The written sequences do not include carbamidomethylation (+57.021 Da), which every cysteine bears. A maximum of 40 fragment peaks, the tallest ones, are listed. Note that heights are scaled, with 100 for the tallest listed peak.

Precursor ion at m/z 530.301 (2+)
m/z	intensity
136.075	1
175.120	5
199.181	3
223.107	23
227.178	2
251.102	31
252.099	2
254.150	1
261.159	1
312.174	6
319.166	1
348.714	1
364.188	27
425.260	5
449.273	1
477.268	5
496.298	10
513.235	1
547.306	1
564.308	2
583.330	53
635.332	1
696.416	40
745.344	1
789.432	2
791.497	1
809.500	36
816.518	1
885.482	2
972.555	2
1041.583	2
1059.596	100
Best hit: SYLISALHR
Est. probability: 0.99
Modified residues: none
Elemental formula: C48H78N14O13
Monoisotopic mass: 1058.5873 Da
Bonds covered: 8 of 8
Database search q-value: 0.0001
Ions assigned: p (1059.596); y5 (583.330); y6 (696.416); y7 (809.500); b2 (251.102); b3 (364.188); a2 (223.107); y4 (496.298); y2 (312.174); y3 (425.260); b4 (477.268); y1 (175.120); b5 (564.308); y8 (972.555); b8 (885.482); a4 (449.273); imm. Y (136.075); y6^2 (348.714); b6 (635.332); y7-18 (791.497)

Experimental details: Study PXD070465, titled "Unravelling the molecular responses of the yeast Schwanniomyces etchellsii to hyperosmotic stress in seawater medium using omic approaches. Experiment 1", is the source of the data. The sample: organism: Schwanniomyces etchellsii; strain: CECT 11406; material: yeast cells. Cleaved with trypsin. MS instrument: TripleTOF 6600+.